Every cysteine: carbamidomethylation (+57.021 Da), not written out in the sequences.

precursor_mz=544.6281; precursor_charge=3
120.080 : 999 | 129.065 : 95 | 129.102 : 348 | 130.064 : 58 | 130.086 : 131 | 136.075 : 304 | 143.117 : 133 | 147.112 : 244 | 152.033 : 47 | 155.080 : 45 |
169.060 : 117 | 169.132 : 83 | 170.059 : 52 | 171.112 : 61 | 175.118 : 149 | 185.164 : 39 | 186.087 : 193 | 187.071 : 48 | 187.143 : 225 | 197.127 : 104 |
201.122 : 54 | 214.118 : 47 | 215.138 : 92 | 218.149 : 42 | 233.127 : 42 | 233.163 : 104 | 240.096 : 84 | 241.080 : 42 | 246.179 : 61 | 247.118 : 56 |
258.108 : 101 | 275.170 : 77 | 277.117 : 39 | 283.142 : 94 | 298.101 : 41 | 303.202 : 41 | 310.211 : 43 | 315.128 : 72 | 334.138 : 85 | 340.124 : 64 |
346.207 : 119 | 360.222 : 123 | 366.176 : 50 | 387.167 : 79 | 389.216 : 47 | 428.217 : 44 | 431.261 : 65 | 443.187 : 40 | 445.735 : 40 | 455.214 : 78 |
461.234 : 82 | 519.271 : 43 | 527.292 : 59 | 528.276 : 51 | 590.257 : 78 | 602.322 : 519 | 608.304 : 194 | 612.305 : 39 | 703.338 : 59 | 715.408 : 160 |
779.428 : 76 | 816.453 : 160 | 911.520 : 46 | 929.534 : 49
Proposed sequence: GQEQFILTLGNAGGVK (99%)
Modified residues: none
Mass error: -3.3 ppm
Intensity explained: 65%
Bond coverage: 13 of 15
Protein match: Cytoskeleton protein RodZ-like C-terminal domain-containing protein (NITMOv2_3687, A0A0K2GGV8)
Protein positions: 265-280
Neutral mass: 1630.862 Da
Residues whose order the peaks leave open: G1-Q2, G10-N11
Marked peaks:
Imm-F	120.080
int AG	129.065
y1-H2O	129.102
y1-NH3	130.086
int LG-CO	143.117
y1	147.112
b2-NH3	169.060
int LG	171.112
b2	186.087
int LT-CO	187.143
int LT-H2O	197.127
int GGV	214.118
int LT	215.138
int QE-H2O	240.096
y2	246.179
int QE	258.108
b3-NH3	298.101
y3	303.202
b3	315.128
y4	360.222
int QFI	389.216
y5	431.261
b4	443.187
y6-NH3	528.276
b5	590.257
y7	602.322
b6	703.338
y8	715.408
y9	816.453
y10-H2O	911.520
y10	929.534

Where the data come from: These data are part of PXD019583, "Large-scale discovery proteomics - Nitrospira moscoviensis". Sample source (organism): Nitrospira moscoviensis. Sample conditions: run type: fraction series; strain: M-1; genome: NZ_CP011801.1; material: cells; medium: NOB mineral salts medium with nitrite; setting: membrane bioreactor, steady state; extract: soluble protein fraction, high pH reversed-phase fractionated; fraction: high pH fraction 6. Proteins were proteolysed with trypsin. Acquired on Q Exactive.